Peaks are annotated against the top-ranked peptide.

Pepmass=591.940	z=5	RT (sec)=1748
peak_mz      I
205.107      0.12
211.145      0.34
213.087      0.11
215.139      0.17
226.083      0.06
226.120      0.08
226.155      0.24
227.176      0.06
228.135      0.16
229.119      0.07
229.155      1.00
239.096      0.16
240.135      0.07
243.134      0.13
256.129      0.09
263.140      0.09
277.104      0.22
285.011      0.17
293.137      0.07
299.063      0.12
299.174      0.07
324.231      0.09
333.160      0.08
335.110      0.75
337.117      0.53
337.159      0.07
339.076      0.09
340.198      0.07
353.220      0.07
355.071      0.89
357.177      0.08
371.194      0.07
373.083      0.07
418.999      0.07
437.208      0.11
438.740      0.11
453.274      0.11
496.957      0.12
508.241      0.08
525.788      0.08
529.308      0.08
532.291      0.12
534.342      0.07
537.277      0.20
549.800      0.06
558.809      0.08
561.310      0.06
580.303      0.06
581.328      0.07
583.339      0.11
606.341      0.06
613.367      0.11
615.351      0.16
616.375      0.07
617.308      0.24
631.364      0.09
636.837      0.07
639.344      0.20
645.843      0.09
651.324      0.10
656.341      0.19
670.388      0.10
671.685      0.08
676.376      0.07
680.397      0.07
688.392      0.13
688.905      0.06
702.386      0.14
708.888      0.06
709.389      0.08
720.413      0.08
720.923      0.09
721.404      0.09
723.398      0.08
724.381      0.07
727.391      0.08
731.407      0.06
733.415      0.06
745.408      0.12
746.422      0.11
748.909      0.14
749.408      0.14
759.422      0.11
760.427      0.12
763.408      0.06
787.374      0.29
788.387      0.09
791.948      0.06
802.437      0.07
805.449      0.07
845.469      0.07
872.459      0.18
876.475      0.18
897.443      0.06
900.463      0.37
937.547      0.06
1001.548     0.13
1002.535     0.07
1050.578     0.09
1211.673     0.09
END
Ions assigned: y2 (229.155) | y2-H2O (211.145) | b2 (228.135) | y11^2 (615.351) | b12^2 (702.386) | b5 (613.367) | b11^2 (645.843) | y11-H2O (1211.673) | y13^2 (720.413) | y10^2 (558.809) | b3 (357.177) | b11-H2O^2 (636.837) | y11-H2O^2 (606.341) | y10-H2O^2 (549.800) | y5 (561.310)
Putative peptide: INEKKISSM(ox)KDLLPILEQVAKM(ox)GKPL, highly likely
Monoisotopic mass: 2954.6548 Da; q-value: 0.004; Order taken from the database: I1-N2, I6-D11, P14-I15, E17-K21, M22-K24, P25-L26

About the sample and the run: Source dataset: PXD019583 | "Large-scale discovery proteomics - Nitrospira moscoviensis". Sample origin: Nitrospira moscoviensis. The sample: strain: M-1; genome: NZ_CP011801.1; material: cells; medium: NOB mineral salts medium with nitrite; setting: membrane bioreactor, steady state; extract: membrane protein fraction (DDM solubilised). The protease used was chymotrypsin. MS/MS acquired on Q Exactive.